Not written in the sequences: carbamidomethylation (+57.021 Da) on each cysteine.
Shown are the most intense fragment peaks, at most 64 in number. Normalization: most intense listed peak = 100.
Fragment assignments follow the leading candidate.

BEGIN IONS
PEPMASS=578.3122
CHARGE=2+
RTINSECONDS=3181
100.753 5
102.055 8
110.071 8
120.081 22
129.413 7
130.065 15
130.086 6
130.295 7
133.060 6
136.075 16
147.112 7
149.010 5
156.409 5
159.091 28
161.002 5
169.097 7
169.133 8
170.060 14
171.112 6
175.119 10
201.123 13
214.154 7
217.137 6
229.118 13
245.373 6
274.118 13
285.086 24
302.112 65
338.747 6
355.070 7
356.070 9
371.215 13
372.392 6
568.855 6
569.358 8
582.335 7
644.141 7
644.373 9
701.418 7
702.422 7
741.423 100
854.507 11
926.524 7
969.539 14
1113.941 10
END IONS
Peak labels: y7 = 741.423; b2 = 302.112; imm W = 159.091; y9 = 969.539; a2 = 274.118; y7²⁺ = 371.215; DL-CO internal = 201.123; DL internal = 229.118; y8 = 854.507; y1 = 175.119; y6 = 644.373; imm E = 102.055; PA internal = 169.097; AV internal = 171.112
First choice: WDLPAAVVER
Confidence: very high
Other candidates: none
Mods: none | Elemental formula: C53H82N14O15 | Calculated mass: 1154.6084 Da | Precursor mass error: +1.2 ppm | Explained intensity: 54% | Bond coverage: 5 of 9 | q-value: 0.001 | Observed mass: 1154.610 Da | Residues the ladder does not order: A5-E9

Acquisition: Organisms in this study: Homo sapiens and Mycobacterium tuberculosis H37Rv. Sample conditions: material: exhaled breath condensate; extract: total protein, trypsin digest. Enzymatic digestion was performed using trypsin. Data acquired on Q Exactive HF-X.